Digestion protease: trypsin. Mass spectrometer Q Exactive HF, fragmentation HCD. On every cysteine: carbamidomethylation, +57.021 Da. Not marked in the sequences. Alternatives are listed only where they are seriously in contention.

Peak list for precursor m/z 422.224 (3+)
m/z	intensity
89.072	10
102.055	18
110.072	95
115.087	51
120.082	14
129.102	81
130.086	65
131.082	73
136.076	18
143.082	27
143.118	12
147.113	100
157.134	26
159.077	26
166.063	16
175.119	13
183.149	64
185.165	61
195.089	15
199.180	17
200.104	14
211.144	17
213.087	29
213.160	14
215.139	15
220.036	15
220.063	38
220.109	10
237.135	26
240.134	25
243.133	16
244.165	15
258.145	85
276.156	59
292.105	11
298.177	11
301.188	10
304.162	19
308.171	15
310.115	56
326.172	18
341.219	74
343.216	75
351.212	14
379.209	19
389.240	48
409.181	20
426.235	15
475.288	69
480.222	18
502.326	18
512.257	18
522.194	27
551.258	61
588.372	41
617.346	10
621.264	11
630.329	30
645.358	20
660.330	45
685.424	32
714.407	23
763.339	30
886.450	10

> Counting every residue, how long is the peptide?
12 residues.

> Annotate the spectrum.
147.113 (y1), 276.156 (y2), 389.240 (y3), 502.326 (y4), 617.346 (y5), 714.407 (y6), 886.450 (y8), 512.257 (y9 2+), 143.082 (b2), 379.209 (b4), 551.258 (b6), 763.339 (b8), 129.102 (y1-H2O), 130.086 (y1-NH3), 258.145 (y2-H2O), 115.087 (a2), 351.212 (a4), 308.171 (int. AVH), 310.115 (int. HGD), 326.172 (int. PDI), 409.181 (int. VHGD), 102.055 (Imm-E), 110.072 (Imm-H)

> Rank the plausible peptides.
AAVHGDPDIIEK (99%)

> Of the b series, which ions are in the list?
b2, b4, b6 and b8.

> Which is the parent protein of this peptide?
Malate:quinone oxidoreductase (PF3D7_0616800, C6KT09), residues 340 to 351.

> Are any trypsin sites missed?
Zero.

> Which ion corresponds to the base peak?
The signal at m/z 147.113 corresponds to y1, namely the last residue (K), charge 1+.